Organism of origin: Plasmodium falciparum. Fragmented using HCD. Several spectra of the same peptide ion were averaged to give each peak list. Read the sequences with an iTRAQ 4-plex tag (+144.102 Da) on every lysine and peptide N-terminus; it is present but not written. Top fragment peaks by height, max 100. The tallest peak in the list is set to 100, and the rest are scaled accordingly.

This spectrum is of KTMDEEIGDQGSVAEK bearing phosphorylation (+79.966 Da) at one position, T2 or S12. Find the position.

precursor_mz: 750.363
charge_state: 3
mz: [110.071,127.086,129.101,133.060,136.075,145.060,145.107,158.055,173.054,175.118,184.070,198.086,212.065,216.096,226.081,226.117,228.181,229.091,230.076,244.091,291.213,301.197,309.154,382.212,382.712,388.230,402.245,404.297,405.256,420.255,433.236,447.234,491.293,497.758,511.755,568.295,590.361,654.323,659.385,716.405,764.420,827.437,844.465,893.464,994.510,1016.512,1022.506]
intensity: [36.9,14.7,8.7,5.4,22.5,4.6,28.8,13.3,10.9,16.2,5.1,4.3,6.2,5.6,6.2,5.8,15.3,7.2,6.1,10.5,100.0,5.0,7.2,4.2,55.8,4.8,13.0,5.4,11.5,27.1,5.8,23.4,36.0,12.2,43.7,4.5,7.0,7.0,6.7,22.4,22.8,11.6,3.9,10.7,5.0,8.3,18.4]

The modification is on S12: KTMDEEIGDQGS[+79.9663]VAEK. Evidence: b4^2+ at 382.712, b5^2+ at 447.234 and b6^2+ at 511.755. Fits S12. Does not fit T2.

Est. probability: 99%
Matched peaks: int GD-CO at 145.060, tag ion at 145.107, int GD at 173.054, int DQ-CO at 216.096, int DQ at 244.091, y1 at 291.213, b4^2+ at 382.712, y2-H2O at 402.245, y2 at 420.255, b5^2+ at 447.234, y3 at 491.293, b6^2+ at 511.755, b7^2+ at 568.295, y4 at 590.361, b9^2+ at 654.323, y5-H3PO4 at 659.385, y6-H3PO4 at 716.405, b4 at 764.420, y7-H3PO4 at 844.465, b5 at 893.464, a6 at 994.510, y9-H3PO4 at 1016.512, b6 at 1022.506